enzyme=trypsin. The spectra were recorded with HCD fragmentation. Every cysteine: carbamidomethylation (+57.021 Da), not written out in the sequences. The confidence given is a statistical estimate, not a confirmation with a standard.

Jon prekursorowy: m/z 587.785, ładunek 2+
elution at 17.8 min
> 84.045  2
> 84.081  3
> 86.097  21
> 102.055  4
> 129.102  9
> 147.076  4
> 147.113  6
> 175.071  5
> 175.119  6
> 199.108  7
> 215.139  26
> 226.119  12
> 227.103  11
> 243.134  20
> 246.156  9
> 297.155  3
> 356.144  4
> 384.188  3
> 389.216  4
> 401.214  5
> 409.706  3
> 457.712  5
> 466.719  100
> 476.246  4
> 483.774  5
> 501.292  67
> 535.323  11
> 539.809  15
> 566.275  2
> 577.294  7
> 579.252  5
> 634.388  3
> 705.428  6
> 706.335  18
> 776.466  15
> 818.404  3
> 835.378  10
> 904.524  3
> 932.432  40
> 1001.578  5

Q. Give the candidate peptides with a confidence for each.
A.
1. IEPEETTEAR, confident

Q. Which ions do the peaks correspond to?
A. 175.119 (y1 +R); 246.156 (y2 +A); 476.246 (y4 +TE); 577.294 (y5 +T); 706.335 (y6 +E); 835.378 (y7 +E); 932.432 (y8 +P); 466.719 (y8^2+); 243.134 (b2 +IE); 457.712 (y8-H2O^2+); 215.139 (a2); 199.108 (internal EP-CO); 227.103 (internal EP); 356.144 (internal EPE); 84.045 (imm E-H2O); 86.097 (imm L/I); 102.055 (imm E)

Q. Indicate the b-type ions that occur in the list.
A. b2.